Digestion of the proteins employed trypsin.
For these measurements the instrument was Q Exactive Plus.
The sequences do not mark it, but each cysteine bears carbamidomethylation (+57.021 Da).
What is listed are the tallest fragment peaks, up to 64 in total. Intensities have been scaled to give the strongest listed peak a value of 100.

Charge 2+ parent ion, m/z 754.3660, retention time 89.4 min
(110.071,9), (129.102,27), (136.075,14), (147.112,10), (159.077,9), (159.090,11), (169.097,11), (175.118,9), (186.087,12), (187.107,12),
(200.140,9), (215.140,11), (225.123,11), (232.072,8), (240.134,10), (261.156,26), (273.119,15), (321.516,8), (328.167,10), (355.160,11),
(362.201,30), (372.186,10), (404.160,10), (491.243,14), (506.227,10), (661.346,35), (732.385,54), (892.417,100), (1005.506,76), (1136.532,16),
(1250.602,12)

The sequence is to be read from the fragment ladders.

Precursor m/z 754.3660, charge 2+, neutral mass 1506.717 Da.

y ions, from the C-terminus, starting at water plus a proton (19.018):
y1 147.112: +128.094 = K
y ion 261.156: +114.044 = a gap consistent with N, or G + G
y ion 362.201: +101.045 = T
y ion 491.243: +129.042 = E
y ion 661.346: +170.103 = a gap, perhaps A + V, or G + L/I
y ion 732.385: +71.039 = A
y ion 892.417: +160.032 = C(+57.02)
y ion 1005.506: +113.089 = L/I
y ion 1136.532: +131.026 = M
MH+ - last y ion: 371.19 = unidentified residues

b ladder as read from the N-terminus, with a proton (1.007) as the base:
b2 187.107: +186.100 = a gap, perhaps S + V
b4 372.186: +185.079 = a gap, perhaps A + N, or G + Q

The steps fix [gap 186.100][gap 185.079]MLCA[gap 170.103]ET[gap 114.044]K, where a mass stands for residues that they leave open. Mass does not tell L from I, so L stands for either.

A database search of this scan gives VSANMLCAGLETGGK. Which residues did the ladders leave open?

186.100 = VS (calculated 186.100)
185.079 = AN (calculated 185.080)
170.103 = GL (calculated 170.106)
114.044 = GG (calculated 114.043)
Total: 1506.717 Da calculated, 1506.717 Da from the precursor.

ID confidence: 99%
Ion assignments: 129.102 = y1-H2O | 147.112 = y1 | 159.077 = int SA | 169.097 = b2-H2O | 186.087 = int AN | 187.107 = b2 | 232.072 = int CA | 240.134 = b3-H2O | 261.156 = y3 | 273.119 = int SAN | 355.160 = b4-NH3 | 362.201 = y4 | 372.186 = b4 | 404.160 = int SANM | 491.243 = y5 | 661.346 = y7 | 732.385 = y8 | 892.417 = y9 | 1005.506 = y10 | 1136.532 = y11